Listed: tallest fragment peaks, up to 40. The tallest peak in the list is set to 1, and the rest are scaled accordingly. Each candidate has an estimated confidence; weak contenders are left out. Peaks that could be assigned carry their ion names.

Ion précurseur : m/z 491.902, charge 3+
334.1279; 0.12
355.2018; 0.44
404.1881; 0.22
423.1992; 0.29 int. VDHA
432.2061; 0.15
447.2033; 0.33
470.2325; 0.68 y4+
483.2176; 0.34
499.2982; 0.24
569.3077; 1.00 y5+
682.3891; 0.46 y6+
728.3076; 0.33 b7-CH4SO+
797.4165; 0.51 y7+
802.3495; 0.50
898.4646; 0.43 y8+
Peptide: GM(ox)EELTDIVDHAK (confidence 0.99)
Modifications: oxidation on M2 | Chemical formula: C61H100N16O24S | Theoretical neutral mass: 1472.6817 Da | Bond coverage: 5 of 12 | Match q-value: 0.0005 | Organism: Arabidopsis thaliana

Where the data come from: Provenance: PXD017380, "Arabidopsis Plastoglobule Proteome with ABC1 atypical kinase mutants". Biological source: Arabidopsis thaliana. Sample conditions: strain: Col-0; time: 2.5 weeks growth; medium: soil, 16 hour photoperiod. Protein digestion was performed with trypsin. Recorded on Q Exactive.